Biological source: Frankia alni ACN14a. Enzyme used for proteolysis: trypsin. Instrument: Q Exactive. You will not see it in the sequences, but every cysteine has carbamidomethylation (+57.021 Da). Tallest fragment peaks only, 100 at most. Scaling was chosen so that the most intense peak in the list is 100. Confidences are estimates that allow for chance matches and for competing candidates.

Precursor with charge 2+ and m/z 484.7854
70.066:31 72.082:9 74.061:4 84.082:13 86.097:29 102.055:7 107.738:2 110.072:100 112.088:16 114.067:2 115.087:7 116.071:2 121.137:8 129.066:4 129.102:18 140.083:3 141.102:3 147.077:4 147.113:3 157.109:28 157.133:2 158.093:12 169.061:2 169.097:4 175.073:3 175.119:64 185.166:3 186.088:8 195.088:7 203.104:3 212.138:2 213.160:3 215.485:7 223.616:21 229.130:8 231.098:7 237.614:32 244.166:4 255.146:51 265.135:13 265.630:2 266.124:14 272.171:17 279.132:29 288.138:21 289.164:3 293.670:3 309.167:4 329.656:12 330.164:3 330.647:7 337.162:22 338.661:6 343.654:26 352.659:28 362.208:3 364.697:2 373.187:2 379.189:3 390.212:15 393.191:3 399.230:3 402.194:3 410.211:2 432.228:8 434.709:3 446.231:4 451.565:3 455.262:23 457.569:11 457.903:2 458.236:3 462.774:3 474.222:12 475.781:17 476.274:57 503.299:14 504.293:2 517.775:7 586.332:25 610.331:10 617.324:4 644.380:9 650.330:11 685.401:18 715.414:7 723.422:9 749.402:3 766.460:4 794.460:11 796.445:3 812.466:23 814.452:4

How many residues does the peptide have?
Length: 9 residues.

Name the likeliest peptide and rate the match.
RPAPSTLAR
How sure: confident, 99%

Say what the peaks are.
| m/z | ion |
|---|---|
| 175.119 | y1 |
| 644.380 | y6 |
| 715.414 | y7 |
| 812.466 | y8 |
| 255.146 | b5++ |
| 610.331 | b6 |
| 723.422 | b7 |
| 362.208 | b7++ |
| 794.460 | b8 |
| 157.109 | y1-H2O |
| 158.093 | y1-NH3 |
| 229.130 | y2-NH3 |
| 766.460 | a8 |
| 475.781 | prec-H2O++ |
| 476.274 | prec-NH3++ |
| 70.066 | immonium P |
| 74.061 | immonium T |
| 86.097 | immonium L/I |
| 112.088 | immonium R-NH3 |

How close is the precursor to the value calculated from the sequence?
The theoretical value, m/z 484.7854, yields a relative error of -0.1 ppm.

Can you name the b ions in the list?
b5, b6, b7 and b8.